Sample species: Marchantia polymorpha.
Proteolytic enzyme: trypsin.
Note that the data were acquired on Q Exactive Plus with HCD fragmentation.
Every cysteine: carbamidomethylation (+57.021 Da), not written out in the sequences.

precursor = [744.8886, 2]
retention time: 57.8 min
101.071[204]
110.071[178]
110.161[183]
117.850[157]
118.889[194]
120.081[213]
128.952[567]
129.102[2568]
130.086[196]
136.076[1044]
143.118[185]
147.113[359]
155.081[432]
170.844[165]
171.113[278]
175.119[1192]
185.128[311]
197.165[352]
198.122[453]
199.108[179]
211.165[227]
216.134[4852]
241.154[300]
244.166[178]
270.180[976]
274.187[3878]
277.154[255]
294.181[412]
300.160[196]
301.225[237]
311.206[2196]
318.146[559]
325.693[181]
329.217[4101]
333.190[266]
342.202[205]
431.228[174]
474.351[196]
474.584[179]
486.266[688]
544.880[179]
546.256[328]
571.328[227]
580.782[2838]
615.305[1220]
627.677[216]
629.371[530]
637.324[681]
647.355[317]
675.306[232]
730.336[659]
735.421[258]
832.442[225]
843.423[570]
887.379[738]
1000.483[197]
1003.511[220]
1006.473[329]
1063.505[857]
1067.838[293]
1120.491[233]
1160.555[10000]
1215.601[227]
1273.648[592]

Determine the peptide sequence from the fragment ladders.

Precursor m/z 744.8886, charge 2+, neutral mass 1487.763 Da.

Series: y; read from: C-terminus; start: water plus a proton (19.018):
y1 175.119: +156.101 = R
y2 274.187: +99.068 = V
y4 486.266: +212.079 = a gap that may be D + P (this step gives no order)
y5 615.305: +129.039 = E
y6 730.336: +115.031 = D
y7 843.423: +113.087 = L/I
y8 1006.473: +163.050 = Y
y9 1063.505: +57.032 = G
y10 1160.555: +97.050 = P
y11 1273.648: +113.093 = L/I
Intact peptide (MH+) less the final y ion: 215.12 = a gap that may be K + S (this step gives no order)

b-ion series, N-terminus onward, starting at 1.007 (a proton):
b2 216.134: +215.127 = a gap that may be K + S (this step gives no order)
b3 329.217: +113.083 = L/I
b? 1003.511: +674.294 = an unread stretch

The steps fix [215.127]LPGYLDE[212.079]VR, where a mass stands for residues that they leave open. Mass does not tell L from I, so L stands for either.

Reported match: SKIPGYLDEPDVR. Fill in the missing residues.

SK weighs 215.127, for the gap of 215.127.
PD weighs 212.080, for the gap of 212.079.
Calculated mass 1487.762 Da; observed 1487.763 Da.

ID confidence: almost certain, 99%
Labelled peaks: 136.076 imm(Y), 155.081 internal-PG, 175.119 y1, 198.122 b2-H2O, 199.108 b2-NH3, 216.134 b2, 274.187 y2, 277.154 internal-YL, 301.225 a3, 311.206 b3-H2O, 318.146 internal-PGY, 329.217 b3, 431.228 internal-IPGY, 486.266 y4, 546.256 internal-PGYLD, 580.782 y10(2+), 615.305 y5, 637.324 y11(2+), 730.336 y6, 843.423 y7, 1003.511 b9, 1006.473 y8, 1063.505 y9, 1160.555 y10, 1273.648 y11